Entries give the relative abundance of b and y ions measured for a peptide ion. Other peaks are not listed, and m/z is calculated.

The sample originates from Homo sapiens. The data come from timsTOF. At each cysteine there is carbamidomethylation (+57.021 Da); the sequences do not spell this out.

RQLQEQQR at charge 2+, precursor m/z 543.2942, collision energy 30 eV
    431.24[56.4] y3
    526.31[90.4] b4
    655.35[34.0] b5
    688.34[100.0] y5
    783.41[39.4] b6
    801.42[64.9] y6
    911.47[53.2] b7
    929.48[64.9] y7

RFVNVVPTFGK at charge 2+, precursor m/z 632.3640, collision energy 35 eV
    204.13[22.9] y2
    351.20[49.3] y3
    403.25[25.2] b3
    452.25[10.5] y4
    517.29[18.6] b4
    549.30[70.2] y5
    616.36[36.1] b5
    648.37[12.7] y6
    715.42[100.0] b6
    747.44[6.1] y7
    861.48[14.6] y8
    913.53[40.7] b8
    960.55[17.7] y9
    1060.59[9.3] b9
    1117.62[10.2] b10

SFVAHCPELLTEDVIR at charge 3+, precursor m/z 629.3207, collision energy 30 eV
    235.11[48.2] b2
    334.18[19.8] b3
    387.27[28.0] y3
    464.70[20.6] b8(2+)
    502.30[26.5] y4
    521.24[40.5] b9(2+)
    542.27[15.2] b5
    631.34[39.7] y5
    702.30[8.2] b6
    732.39[100.0] y6
    741.37[47.1] y12(2+)
    826.43[21.0] y14(2+)
    845.47[24.1] y7
    928.40[11.7] b8
    958.56[27.6] y8
    1041.48[31.1] b9
    1344.68[12.1] y11

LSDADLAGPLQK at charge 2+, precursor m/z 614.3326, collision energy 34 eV
    316.15[100.0] b3
    387.19[31.2] b4
    485.31[41.8] y4
    502.21[46.7] b5
    542.33[54.1] y5
    613.37[62.3] y6
    615.30[86.9] b6
    686.34[91.8] b7
    726.45[78.7] y7
    840.41[42.6] b9
    841.48[84.4] y8
    912.51[39.4] y9
    1027.54[58.2] y10
    1114.57[64.7] y11

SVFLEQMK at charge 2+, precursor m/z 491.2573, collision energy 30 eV
    278.15[35.2] y2
    334.18[21.3] b3
    406.21[35.6] y3
    447.26[19.0] b4
    535.25[49.0] y4
    576.30[26.1] b5
    648.34[80.2] y5
    795.41[100.0] y6
    894.48[10.3] y7

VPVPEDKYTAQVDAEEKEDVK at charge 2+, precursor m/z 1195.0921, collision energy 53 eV
    361.21[93.1] y3
    637.32[100.0] b6
    876.43[73.3] y7
    947.47[40.6] y8
    1062.49[96.0] y9
    1100.56[58.4] b10
    1327.69[12.9] b12
    1360.66[52.5] y12

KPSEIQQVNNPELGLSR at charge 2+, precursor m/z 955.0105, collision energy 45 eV
    432.26[56.1] y4
    555.31[64.5] b5
    771.44[51.4] y7
    885.48[100.0] y8
    999.52[59.8] y9
    1098.59[37.4] y10
    1226.65[39.3] y11

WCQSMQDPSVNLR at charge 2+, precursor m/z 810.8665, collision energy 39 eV
    288.20[44.6] y2
    347.12[43.4] b2
    402.25[33.7] y3
    475.18[12.0] b3
    562.21[37.4] b4
    588.35[53.0] y5
    685.40[100.0] y6
    693.25[75.3] b5
    800.43[43.4] y7
    821.31[16.9] b6
    928.48[43.4] y8
    936.33[24.1] b7
    1059.53[47.0] y9
    1146.56[8.4] y10
    1274.62[6.6] y11

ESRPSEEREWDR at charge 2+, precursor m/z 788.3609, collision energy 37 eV
    373.18[77.2] b3
    605.27[74.7] y4
    686.31[100.0] b6
    815.35[43.0] b7
    890.41[12.7] y6
    971.45[97.5] b8
    1203.54[11.4] y9
    1401.60[58.3] b11

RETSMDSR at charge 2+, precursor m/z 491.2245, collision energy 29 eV
    262.15[53.8] y2
    286.15[84.0] b2
    474.23[51.9] b4
    595.25[72.7] y5
    605.27[54.7] b5
    696.30[48.1] y6
    720.30[84.9] b6
    807.33[63.2] b7
    825.34[100.0] y7

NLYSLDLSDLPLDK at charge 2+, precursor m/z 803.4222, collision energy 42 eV
    228.13[33.8] b2
    262.14[37.8] y2
    391.20[40.6] b3
    472.28[89.8] y4
    478.23[100.0] b4
    585.36[72.9] y5
    700.39[80.4] y6
    706.34[6.1] b6
    787.42[55.4] y7
    900.50[33.1] y8
    1015.53[50.7] y9
    1021.48[33.8] b9
    1128.61[43.9] y10
    1134.57[37.2] b10
    1215.65[14.9] y11
    1378.71[31.8] y12

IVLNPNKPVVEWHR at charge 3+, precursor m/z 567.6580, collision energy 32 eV
    312.18[14.9] y2
    326.24[13.8] b3
    461.75[35.2] y7(2+)
    488.30[13.5] b9(2+)
    498.26[17.6] y3
    525.80[24.4] y8(2+)
    582.82[25.7] y9(2+)
    627.30[41.8] y4
    631.34[57.6] y10(2+)
    688.37[41.1] y11(2+)
    726.37[10.2] y5
    744.91[31.4] y12(2+)
    794.44[11.7] y13(2+)
    825.44[10.4] y6
    922.49[100.0] y7
    1050.58[39.7] y8
    1164.63[11.3] y9
    1261.68[4.7] y10

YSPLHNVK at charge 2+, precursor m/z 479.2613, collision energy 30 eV
    246.18[41.1] y2
    360.22[54.3] y3
    461.24[29.1] b4
    497.28[83.8] y4
    598.30[36.1] b5
    610.37[51.9] y5
    707.42[100.0] y6
    712.34[21.6] b6
    794.45[43.2] y7
    811.41[26.6] b7